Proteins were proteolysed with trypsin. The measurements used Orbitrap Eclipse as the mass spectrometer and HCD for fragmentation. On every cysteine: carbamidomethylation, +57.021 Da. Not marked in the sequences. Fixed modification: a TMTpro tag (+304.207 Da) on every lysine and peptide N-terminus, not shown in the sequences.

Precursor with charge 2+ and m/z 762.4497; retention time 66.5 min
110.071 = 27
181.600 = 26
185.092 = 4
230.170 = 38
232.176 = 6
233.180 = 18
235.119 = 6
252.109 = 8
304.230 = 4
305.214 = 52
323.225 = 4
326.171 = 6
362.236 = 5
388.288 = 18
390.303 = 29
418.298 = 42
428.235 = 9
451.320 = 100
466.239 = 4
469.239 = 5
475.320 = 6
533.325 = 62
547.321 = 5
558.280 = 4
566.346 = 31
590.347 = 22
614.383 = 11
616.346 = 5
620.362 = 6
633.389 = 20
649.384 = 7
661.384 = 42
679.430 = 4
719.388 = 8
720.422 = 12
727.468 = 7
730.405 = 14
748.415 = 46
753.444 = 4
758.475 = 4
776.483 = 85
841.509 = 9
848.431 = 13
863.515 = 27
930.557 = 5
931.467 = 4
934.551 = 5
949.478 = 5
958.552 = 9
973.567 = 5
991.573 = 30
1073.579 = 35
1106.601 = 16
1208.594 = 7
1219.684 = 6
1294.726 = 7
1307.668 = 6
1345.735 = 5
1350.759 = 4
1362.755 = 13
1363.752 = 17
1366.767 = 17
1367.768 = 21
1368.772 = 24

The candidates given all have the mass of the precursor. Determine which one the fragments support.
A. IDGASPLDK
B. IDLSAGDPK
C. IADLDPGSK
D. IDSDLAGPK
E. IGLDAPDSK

Choice A, IDGASPLDK. Series b and y, matched ions: 15 for A, 7 for B, 4 for C, 7 for D and 5 for E.

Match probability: 99%
Identified fragments: 185.092 -> int SP; 305.214 -> intact tag; 326.171 -> int PLD; 390.303 -> a1; 418.298 -> b1; 451.320 -> y1; 533.325 -> b2; 566.346 -> y2; 590.347 -> b3; 633.389 -> a4; 661.384 -> b4; 679.430 -> y3; 720.422 -> a5; 730.405 -> b5-H2O; 748.415 -> b5; 753.444 -> parent-H2O^2; 758.475 -> y4-H2O; 776.483 -> y4; 863.515 -> y5; 930.557 -> a7; 934.551 -> y6; 958.552 -> b7; 973.567 -> y7-H2O; 991.573 -> y7; 1073.579 -> b8; 1106.601 -> y8